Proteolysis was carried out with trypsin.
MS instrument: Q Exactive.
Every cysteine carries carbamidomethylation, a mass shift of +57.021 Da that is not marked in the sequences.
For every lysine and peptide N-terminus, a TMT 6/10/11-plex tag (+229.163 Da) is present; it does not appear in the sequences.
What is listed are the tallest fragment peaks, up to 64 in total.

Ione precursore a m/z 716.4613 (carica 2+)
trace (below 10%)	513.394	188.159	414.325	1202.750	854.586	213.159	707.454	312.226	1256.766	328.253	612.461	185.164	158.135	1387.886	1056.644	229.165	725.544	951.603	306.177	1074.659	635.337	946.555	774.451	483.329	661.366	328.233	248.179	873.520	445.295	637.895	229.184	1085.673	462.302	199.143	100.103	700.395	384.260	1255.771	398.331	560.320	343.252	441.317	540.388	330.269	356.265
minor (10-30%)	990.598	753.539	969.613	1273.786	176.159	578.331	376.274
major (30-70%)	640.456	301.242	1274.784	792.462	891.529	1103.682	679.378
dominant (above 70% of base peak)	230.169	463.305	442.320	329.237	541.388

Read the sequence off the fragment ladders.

The 2+ precursor at m/z 716.4613 corresponds to a neutral mass of 1430.908 Da.

The y-ion series, read from the C-terminus, with a start of 19.018 (water plus a proton):
y1 376.274: +357.256 = K(+229.16)
y2 463.305: +87.031 = S
y3 578.331: +115.026 = D
y4 679.378: +101.047 = T
y5 792.462: +113.084 = L/I
y6 891.529: +99.067 = V
y7 990.598: +99.069 = V
y8 1103.682: +113.084 = L/I
Delta mass, final y ion to intact peptide (MH+): 328.23 = V with the terminal +229.16

b series (read from the N-terminus; start 1.007, a proton):
b1 329.237: +328.230 = V with the terminal +229.16
b2 442.320: +113.083 = L/I
b3 541.388: +99.068 = V
b4 640.456: +99.068 = V
b5 753.539: +113.083 = L/I
b6 854.586: +101.047 = T
b7 969.613: +115.027 = D
b8 1056.644: +87.031 = S
From the last b ion to the whole peptide (MH+ - H2O): 357.26 = K(+229.16)

VLVVITDSK is the matched peptide, and its calculated mass is 1430.911 Da. The masses do not tell L from I, so that choice is not read from the ladders.

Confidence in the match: high, 99%
Marked peaks:
376.274  y_1
463.305  y_2
578.331  y_3
679.378  y_4
792.462  y_5
891.529  y_6
990.598  y_7
1103.682  y_8
329.237  b_1
442.320  b_2
541.388  b_3
640.456  b_4
753.539  b_5
854.586  b_6
969.613  b_7
1056.644  b_8
445.295  y_2-H2O
560.320  y_3-H2O
661.366  y_4-H2O
774.451  y_5-H2O
873.520  y_6-H2O
1085.673  y_8-H2O
951.603  b_7-H2O
301.242  a_1
414.325  a_2
513.394  a_3
612.461  a_4
725.544  a_5
707.454  p-H2O 2+
185.164  internal LV-CO
199.143  internal VV
213.159  internal LV
312.226  internal LVV
230.169  cleaved tag